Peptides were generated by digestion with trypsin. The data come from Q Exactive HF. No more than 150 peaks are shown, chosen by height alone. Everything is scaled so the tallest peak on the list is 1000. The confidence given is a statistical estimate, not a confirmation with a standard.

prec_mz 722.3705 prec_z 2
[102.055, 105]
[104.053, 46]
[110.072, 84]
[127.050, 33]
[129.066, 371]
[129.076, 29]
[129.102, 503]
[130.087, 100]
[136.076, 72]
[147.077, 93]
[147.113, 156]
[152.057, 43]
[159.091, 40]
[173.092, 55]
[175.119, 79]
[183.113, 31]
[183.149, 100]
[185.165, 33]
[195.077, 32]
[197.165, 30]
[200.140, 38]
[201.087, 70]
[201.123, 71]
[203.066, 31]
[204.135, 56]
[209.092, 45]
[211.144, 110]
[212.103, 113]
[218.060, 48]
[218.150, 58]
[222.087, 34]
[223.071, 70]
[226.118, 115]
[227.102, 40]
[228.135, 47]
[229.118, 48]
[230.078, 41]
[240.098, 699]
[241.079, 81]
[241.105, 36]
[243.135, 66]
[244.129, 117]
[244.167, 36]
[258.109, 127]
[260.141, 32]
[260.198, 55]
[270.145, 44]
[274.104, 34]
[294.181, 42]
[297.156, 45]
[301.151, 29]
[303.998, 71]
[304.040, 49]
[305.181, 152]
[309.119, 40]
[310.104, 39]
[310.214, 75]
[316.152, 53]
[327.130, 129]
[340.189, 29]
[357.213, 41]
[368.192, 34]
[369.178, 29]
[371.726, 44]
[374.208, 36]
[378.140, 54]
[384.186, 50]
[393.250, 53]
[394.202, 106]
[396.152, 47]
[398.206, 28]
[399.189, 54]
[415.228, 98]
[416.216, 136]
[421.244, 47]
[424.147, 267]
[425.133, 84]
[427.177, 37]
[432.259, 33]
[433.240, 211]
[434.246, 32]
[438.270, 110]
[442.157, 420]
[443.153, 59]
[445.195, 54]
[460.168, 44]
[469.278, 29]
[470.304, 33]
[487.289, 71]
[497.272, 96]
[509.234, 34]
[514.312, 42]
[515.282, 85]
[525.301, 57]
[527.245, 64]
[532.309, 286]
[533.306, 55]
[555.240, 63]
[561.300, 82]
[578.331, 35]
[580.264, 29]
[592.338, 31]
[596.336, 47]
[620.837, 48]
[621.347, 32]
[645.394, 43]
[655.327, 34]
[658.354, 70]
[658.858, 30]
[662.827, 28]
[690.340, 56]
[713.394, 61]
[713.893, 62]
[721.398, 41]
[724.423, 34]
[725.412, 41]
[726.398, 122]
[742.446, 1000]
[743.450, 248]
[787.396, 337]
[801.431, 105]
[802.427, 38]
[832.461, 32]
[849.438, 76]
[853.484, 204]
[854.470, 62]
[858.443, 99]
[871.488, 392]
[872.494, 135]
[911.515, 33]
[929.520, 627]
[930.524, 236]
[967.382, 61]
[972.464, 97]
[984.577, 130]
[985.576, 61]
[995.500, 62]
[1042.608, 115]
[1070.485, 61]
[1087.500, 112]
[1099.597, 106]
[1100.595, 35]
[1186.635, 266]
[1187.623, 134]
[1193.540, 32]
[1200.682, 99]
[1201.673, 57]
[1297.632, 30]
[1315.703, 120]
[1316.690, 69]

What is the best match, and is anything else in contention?
EQSDIEPIVQSAK
Confidence: 99%

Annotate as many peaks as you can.
147.113: y1 +K | 218.150: y2 +A | 305.181: y3 +S | 433.240: y4 +Q | 532.309: y5 +V | 645.394: y6 +I | 742.446: y7 +P | 371.726: y7++ | 871.488: y8 +E | 984.577: y9 +I | 1099.597: y10 +D | 1186.635: y11 +S | 258.109: b2 +EQ | 460.168: b4 +SD | 1297.632: b12 | 129.102: y1-H2O | 130.087: y1-NH3 | 200.140: y2-H2O | 201.123: y2-NH3 | 415.228: y4-H2O | 416.216: y4-NH3 | 515.282: y5-NH3 | 853.484: y8-H2O | 854.470: y8-NH3 | 240.098: b2-H2O | 241.079: b2-NH3 | 327.130: b3-H2O | 442.157: b4-H2O | 555.240: b5-H2O | 102.055: a1 | 183.149: internal PI-CO | 203.066: internal SD | 209.092: internal EP-H2O | 211.144: internal PI | 227.102: internal EP | 228.135: internal VQ | 229.118: internal DI | 243.135: internal IE | 310.214: internal PIV | 316.152: internal SDI | 340.189: internal IEP | 438.270: internal PIVQ | 445.195: internal SDIE | 525.301: internal PIVQS | 434.246: y4 M+1 | 743.450: y7 M+1 | 872.494: y8 M+1 | 985.576: y9 M+1 | 1100.595: y10 M+1